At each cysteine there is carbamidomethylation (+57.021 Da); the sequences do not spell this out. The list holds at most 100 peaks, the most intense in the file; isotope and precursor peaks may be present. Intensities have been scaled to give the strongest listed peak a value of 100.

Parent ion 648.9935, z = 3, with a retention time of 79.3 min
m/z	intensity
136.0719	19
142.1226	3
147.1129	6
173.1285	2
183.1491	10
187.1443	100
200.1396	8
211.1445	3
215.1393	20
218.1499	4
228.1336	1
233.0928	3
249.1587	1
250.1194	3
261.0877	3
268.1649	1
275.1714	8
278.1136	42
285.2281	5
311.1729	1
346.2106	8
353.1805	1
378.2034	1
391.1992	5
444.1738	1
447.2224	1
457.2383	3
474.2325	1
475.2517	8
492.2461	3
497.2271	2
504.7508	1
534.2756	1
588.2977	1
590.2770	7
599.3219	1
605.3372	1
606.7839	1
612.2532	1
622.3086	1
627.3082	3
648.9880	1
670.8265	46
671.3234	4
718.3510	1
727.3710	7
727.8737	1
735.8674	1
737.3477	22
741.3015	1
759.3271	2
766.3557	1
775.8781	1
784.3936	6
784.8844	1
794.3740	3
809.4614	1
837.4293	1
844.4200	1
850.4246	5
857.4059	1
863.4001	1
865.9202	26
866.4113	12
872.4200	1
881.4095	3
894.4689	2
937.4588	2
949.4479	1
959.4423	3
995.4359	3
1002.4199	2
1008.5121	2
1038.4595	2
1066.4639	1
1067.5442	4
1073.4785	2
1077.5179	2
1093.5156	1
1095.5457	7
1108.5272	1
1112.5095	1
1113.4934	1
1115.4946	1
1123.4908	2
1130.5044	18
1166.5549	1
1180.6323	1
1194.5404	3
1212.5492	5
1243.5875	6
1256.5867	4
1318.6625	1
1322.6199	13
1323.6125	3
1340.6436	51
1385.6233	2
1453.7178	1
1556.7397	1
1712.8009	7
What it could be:
- [Acetyl]-M[Oxidation]AQQNTVRQQPLNSGSK (75%)
- none of these (25%)
Observed mass: 1943.959 Da
Interpreted peaks:
- y1, 147.1129
- y4, 378.2034
- y5, 492.2461
- y6, 605.3372
- b2, 261.0877
- b10, 1243.5875
- b10(2+), 622.3086
- b11, 1340.6436
- b11(2+), 670.8265
- b12, 1453.7178
- b12(2+), 727.3710
- b13(2+), 784.3936
- y5-H2O, 474.2325
- y6-NH3, 588.2977
- b11-H2O, 1322.6199
- b12-H2O(2+), 718.3510
- b13-NH3(2+), 775.8781
- a2, 233.0928
- b11(2+) 13C, 671.3234
- b12(2+) 13C, 727.8737
- b11-H2O 13C, 1323.6125

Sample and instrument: Sample organism: Sordaria macrospora. Sample conditions: strain: R19027 (wild type); genotype: wild type; genome: PRJNA391581; material: mycelium; time: 7 days; medium: BMM liquid medium; method: trypsin digestion, pH 8. Proteolysis was carried out with trypsin.